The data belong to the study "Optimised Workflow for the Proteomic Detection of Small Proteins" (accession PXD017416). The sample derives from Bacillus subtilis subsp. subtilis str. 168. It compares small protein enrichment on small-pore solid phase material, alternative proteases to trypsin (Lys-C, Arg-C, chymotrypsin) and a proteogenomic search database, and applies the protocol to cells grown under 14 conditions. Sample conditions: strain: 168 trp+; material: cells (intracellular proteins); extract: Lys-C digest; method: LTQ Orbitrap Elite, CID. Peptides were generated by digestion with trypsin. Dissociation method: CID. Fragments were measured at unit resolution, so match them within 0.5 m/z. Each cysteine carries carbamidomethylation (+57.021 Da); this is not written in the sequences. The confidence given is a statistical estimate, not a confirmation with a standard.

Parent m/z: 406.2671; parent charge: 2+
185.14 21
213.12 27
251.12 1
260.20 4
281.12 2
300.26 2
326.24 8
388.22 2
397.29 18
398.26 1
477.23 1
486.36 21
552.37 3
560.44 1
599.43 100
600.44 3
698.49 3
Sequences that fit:
- LVLPELK (confidence 98%)
Modified residues: none; Explained intensity: 96%; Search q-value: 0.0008; From protein: Glyceraldehyde-3-phosphate dehydrogenase 1 (gapA, P09124); Location: 218-224; Organism: Bacillus subtilis; Precursor neutral mass: 810.520 Da
Fragment annotation:
a2 185.14
b2 213.12
y2 260.20
y5++ 300.26
b3 326.24
precursor-H2O++ 397.29
y4 486.36
b5 552.37
y5 599.43
y5 iso1 600.44
y6 698.49